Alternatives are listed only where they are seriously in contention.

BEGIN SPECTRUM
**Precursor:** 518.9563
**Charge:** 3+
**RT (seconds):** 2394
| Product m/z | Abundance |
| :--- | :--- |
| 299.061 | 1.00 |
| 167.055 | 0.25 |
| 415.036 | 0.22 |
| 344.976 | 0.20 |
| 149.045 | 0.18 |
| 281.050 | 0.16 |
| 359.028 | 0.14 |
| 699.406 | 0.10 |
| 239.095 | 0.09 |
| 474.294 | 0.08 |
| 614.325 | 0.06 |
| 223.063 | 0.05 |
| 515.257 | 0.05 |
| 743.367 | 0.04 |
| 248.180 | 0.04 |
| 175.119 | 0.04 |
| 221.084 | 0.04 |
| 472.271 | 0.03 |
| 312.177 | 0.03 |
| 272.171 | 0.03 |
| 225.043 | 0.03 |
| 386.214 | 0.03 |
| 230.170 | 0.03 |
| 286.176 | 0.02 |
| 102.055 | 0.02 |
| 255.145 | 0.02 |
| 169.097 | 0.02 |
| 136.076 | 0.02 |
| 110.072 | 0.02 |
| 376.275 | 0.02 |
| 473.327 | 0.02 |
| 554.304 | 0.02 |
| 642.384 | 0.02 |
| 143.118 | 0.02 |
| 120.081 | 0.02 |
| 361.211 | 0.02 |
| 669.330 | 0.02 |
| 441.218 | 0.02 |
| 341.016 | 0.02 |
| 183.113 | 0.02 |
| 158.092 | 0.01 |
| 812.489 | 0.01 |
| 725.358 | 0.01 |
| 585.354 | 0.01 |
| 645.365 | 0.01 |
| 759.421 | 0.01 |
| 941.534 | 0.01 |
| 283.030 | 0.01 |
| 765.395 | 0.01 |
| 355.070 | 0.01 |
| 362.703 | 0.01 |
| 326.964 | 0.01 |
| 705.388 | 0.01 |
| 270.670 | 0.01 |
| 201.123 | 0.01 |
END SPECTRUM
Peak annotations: y1 +R at 175.119, y2 +P at 272.171, y3 +N at 386.214, y4 +E at 515.257, y5 +V at 614.325, y6 +E at 743.367, b1 +(tmt)-M at 361.211, b2 +L at 474.294, b4 +PA at 642.384, b5 +G at 699.406, b6 +L at 812.489, b7 +E at 941.534, y1-NH3 at 158.092, y2-NH3 at 255.145, y6-H2O at 725.358, imm. E at 102.055, intact tag at 230.170
Call: (tmt)-MLPAGLEVENPR
Reliability: high
Calculated monoisotopic mass: 1553.8439 Da
Precursor mass error: +2.1 ppm
Share of listed intensity explained: 17%
Cleavages seen: 10 of 11
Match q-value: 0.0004
Neutral mass: 1553.847 Da
Order taken from the database: P3-A4

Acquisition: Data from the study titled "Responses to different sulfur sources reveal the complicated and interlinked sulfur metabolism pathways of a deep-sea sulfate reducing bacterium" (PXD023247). Source organism: Oceanidesulfovibrio marinus. The sample: run type: fraction series; strain: CS1; material: cells. The digestion used trypsin. The instrument was Q Exactive Plus, and the fragmentation method was HCD.